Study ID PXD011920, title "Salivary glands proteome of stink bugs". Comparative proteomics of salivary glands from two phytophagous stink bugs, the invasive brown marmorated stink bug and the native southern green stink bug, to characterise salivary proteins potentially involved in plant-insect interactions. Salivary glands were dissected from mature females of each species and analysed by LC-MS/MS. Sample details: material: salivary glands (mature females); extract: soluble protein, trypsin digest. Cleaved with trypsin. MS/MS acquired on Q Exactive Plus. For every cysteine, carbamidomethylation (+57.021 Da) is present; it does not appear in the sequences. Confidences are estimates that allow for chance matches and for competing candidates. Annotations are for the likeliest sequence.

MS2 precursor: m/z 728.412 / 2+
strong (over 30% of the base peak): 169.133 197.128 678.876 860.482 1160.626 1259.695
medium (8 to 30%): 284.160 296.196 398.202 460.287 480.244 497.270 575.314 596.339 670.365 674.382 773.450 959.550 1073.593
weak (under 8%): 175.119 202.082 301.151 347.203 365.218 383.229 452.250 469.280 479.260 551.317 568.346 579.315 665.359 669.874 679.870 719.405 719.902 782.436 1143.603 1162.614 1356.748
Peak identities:
175.119  y1 +R
347.203  y3 +TA
460.287  y4 +L
575.314  y5 +D
674.382  y6 +V
773.450  y7 +V
860.482  y8 +S
959.550  y9 +V
1073.593  y10 +N
1160.626  y11 +S
1259.695  y12 +V
1356.748  y13 +P
678.876  y13++
197.128  b2 +VP
296.196  b3 +V
383.229  b4 +S
497.270  b5 +N
596.339  b6 +V
782.436  b8 +SV
1143.603  y11-NH3
669.874  y13-H2O++
670.365  y13-NH3++
365.218  b4-H2O
479.260  b5-H2O
480.244  b5-NH3
579.315  b6-NH3
665.359  b7-H2O
169.133  a2
469.280  a5
568.346  a6
719.405  parent-H2O++
719.902  parent-NH3++
202.082  SN internal
284.160  PVS internal
301.151  VSN internal
398.202  PVSN internal
Suggested sequence: VPVSNVSVVDLTAR - 99%
Mods: none
Formula: C63H110N18O21
Calculated monoisotopic mass: 1454.8093 Da
Matched intensity: 98%
Cleavages seen: 12 of 13
Precursor neutral mass: 1454.809 Da
Order not shown by the fragments: T12-A13